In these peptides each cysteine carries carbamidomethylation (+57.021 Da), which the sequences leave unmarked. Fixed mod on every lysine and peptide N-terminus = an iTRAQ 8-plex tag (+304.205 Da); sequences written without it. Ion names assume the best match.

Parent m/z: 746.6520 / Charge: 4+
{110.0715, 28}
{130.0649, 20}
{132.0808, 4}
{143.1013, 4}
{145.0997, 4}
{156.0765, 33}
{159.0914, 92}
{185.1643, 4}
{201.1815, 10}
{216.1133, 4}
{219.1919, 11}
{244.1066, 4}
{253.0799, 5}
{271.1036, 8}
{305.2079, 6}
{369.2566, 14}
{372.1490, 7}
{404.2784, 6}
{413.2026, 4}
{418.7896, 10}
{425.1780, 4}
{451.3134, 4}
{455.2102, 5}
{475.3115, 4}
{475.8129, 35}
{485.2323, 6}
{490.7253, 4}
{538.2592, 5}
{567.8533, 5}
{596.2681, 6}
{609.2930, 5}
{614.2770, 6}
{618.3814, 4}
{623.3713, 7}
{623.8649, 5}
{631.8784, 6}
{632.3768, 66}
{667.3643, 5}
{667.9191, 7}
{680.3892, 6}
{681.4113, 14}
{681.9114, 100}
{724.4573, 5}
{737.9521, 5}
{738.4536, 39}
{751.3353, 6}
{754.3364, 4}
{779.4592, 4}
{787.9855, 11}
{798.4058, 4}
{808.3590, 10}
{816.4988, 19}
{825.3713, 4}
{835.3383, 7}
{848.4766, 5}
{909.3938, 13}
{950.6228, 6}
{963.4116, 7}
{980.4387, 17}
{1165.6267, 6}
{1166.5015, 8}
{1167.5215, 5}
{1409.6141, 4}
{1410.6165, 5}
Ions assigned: y1 = 156.0765, y2 = 271.1036, y3 = 372.1490, y4 = 485.2323, y5 = 614.2770, y6 = 751.3353, y7 = 808.3590, y8 = 909.3938, y8++ = 455.2102, y9 = 980.4387, y9++ = 490.7253, y10 = 1166.5015, y12 = 1409.6141, b1++ = 369.2566, b2++ = 418.7896, b3 = 950.6228, b3++ = 475.8129, b5++ = 567.8533, b6++ = 632.3768, b7++ = 681.9114, b8++ = 738.4536, b9++ = 787.9855, b10++ = 816.4988, y5-H2O = 596.2681, b6-H2O++ = 623.3713, b6-NH3++ = 623.8649, internal GW-CO = 216.1133, internal GW = 244.1066, internal PSEV = 413.2026, internal TGHE = 425.1780, Imm-H = 110.0715, Imm-W = 159.0914, y12 isotope = 1410.6165
Putative peptide: KVNPSEVIVGWWATGHEITDH
Match probability: 99%
Share of listed intensity explained: 76%; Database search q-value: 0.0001; Protein: Eukaryotic translation initiation factor 3 subunit F (C7M84_002488, A0A423TQV7); Residues: 79-99; Peptide ends: one end was not made by the enzyme; Residues the ladder does not order: P4-S5

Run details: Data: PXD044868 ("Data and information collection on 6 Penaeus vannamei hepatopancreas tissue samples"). The sample under study is from Penaeus vannamei. The sample: material: hepatopancreas; treatment: white spot syndrome virus infection; time: 12 h post infection. The sample was digested using trypsin. The peptides were measured on Q Exactive HF.